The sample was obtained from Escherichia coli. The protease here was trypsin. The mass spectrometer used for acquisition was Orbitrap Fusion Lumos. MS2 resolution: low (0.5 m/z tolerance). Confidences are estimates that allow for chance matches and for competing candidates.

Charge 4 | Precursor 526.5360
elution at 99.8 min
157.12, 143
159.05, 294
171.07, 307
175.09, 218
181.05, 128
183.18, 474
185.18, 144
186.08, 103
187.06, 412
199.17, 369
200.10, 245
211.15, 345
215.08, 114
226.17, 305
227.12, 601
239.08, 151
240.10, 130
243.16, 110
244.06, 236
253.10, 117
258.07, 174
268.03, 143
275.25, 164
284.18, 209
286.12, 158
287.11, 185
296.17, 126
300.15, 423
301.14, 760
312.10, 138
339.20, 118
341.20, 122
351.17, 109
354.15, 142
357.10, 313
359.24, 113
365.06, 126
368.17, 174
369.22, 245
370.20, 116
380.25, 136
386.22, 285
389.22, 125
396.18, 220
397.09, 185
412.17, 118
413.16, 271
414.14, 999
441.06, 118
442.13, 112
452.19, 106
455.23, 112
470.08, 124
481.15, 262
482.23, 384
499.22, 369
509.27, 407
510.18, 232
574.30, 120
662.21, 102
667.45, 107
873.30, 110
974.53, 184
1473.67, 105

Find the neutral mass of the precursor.
Multiplying (m/z − 1.00728) by 4 gives a neutral mass of 2102.115 Da.

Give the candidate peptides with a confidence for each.
GIDALPLTGQYTHYALNKK
Conf.: high

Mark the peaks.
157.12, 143 [?]
159.05, 294 [?]
171.07, 307 [b2]
175.09, 218 [?]
181.05, 128 [?]
183.18, 474 [?]
185.18, 144 [?]
186.08, 103 [?]
187.06, 412 [?]
199.17, 369 [?]
200.10, 245 [?]
211.15, 345 [?]
215.08, 114 [?]
226.17, 305 [?]
227.12, 601 [?]
239.08, 151 [?]
240.10, 130 [?]
243.16, 110 [?]
244.06, 236 [?]
253.10, 117 [?]
258.07, 174 [a3 or y2-NH3]
268.03, 143 [?]
275.25, 164 [y2]
284.18, 209 [?]
286.12, 158 [b3]
287.11, 185 [?]
296.17, 126 [?]
300.15, 423 [?]
301.14, 760 [?]
312.10, 138 [?]
339.20, 118 [b4-H2O]
341.20, 122 [?]
351.17, 109 [?]
354.15, 142 [?]
357.10, 313 [b4]
359.24, 113 [?]
365.06, 126 [?]
368.17, 174 [?]
369.22, 245 [?]
370.20, 116 [?]
380.25, 136 [y9³⁺]
386.22, 285 [?]
389.22, 125 [y3]
396.18, 220 [?]
397.09, 185 [?]
412.17, 118 [?]
413.16, 271 [?]
414.14, 999 [?]
441.06, 118 [?]
442.13, 112 [?]
452.19, 106 [b5-H2O]
455.23, 112 [?]
470.08, 124 [b5]
481.15, 262 [?]
482.23, 384 [?]
499.22, 369 [?]
509.27, 407 [?]
510.18, 232 [?]
574.30, 120 [?]
662.21, 102 [y11²⁺ or b7-H2O]
667.45, 107 [?]
873.30, 110 [y7]
974.53, 184 [y8]
1473.67, 105 [?]

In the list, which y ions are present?
y2, y3, y7, y8 and y9.

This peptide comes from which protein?
Alkaline phosphatase (phoA, P00634), residues 96 to 114 (other genes whose proteins hold it: 1).

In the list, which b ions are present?
b2, b3, b4 and b5.

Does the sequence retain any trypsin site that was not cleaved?
Yes; the enzyme missed 1, after K18.